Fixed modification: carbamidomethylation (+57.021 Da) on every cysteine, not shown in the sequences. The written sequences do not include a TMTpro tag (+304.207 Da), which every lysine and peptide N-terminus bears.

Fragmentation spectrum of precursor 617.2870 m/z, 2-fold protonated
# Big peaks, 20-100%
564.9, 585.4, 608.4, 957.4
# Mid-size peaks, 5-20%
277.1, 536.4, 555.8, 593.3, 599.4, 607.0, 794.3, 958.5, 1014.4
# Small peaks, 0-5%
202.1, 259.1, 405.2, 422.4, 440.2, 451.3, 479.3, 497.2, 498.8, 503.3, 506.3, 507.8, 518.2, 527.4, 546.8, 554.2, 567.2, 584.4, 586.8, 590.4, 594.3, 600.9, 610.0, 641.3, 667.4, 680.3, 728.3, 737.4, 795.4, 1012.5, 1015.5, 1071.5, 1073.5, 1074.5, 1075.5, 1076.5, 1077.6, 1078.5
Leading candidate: GGSSSGGGYGSG
Assignment confidence: highly likely, 90%
Also possible: GGSSSGGYGGSG (less likely, 10%)
Two adjacent residues could be the other way round.
Mods: only the fixed ones
Calculated monoisotopic mass: 1232.5594 Da
Error: +0.0 ppm
Backbone bonds with an ion: 7 of 11
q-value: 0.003
Protein's organism: Homo sapiens
Termini: one end was not made by the enzyme
Order not shown by the fragments: G1-S3, G8-Y9, S11-G12
Peak assignments (top candidate): y5 at 440.2; y6 at 497.2; y7 at 554.2; y8 at 641.3; b3 at 506.3; b4 at 593.3; b5 at 680.3; b6 at 737.4; b7 at 794.3; b9 at 1014.4; b10 at 1071.5; y3-18 at 202.1; y6-18 at 479.3; p-18(2+) at 608.4; b4 13C at 594.3; b7 13C at 795.4; b9 13C at 1015.5

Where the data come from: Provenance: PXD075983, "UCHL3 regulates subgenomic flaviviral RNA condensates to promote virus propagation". Species: Homo sapiens. Recorded for this sample: strain: HEK293; material: streptavidin pulldown of cell lysate; extract: biotinylated proteins (BASU proximity labelling, streptavidin enrichment); mixed conditions: ZIKV sfRNA-BoxB or control RNA motif, Zika virus or mock infection. Cleavage enzyme: trypsin. The instrument was Q Exactive HF, and the fragmentation method was CID. Fragments were measured at unit resolution, so match them within 0.5 m/z.